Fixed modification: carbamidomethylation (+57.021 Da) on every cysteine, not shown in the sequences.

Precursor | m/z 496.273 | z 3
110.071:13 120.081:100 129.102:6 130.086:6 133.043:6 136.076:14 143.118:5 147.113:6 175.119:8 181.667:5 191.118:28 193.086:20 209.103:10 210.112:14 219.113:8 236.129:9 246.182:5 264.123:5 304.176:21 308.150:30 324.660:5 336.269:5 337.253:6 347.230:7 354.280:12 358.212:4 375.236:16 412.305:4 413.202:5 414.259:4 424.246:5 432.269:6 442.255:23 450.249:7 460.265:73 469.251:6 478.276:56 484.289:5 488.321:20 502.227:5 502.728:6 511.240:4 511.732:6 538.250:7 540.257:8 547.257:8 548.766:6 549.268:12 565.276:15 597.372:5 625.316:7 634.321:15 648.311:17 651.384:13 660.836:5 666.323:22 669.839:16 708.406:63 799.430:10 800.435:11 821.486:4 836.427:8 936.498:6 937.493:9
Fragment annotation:
y1 +R: 175.119
y3 +SL: 375.236
y4 +I: 488.321
y5 +Y: 651.384
y6 +G: 708.406
y7 +L: 821.486
b2 +HA: 209.103
b5 +IGA: 450.249
b6 +D: 565.276
b7 +T: 666.323
b9 +LG: 836.427
y3-NH3: 358.212
b3-H2O: 304.176
b6-H2O: 547.257
b7-H2O: 648.311
b7-H2O++: 324.660
H immonium: 110.071
Y immonium: 136.076
Peptide: HAIGADTLGYISLR
Match confidence: 99%
Modifications: none
Elemental formula: C66H107N19O20
Calculated monoisotopic mass: 1485.7940 Da
Explained intensity: 31%
Cleavages seen: 9 of 13
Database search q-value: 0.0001
Organism: Mycobacterium tuberculosis
Precursor neutral mass: 1485.797 Da

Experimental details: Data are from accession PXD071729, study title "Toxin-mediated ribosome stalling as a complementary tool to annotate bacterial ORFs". Species: Mycobacterium tuberculosis H37Rv. Cleavage enzyme: trypsin. Acquired on Orbitrap Eclipse.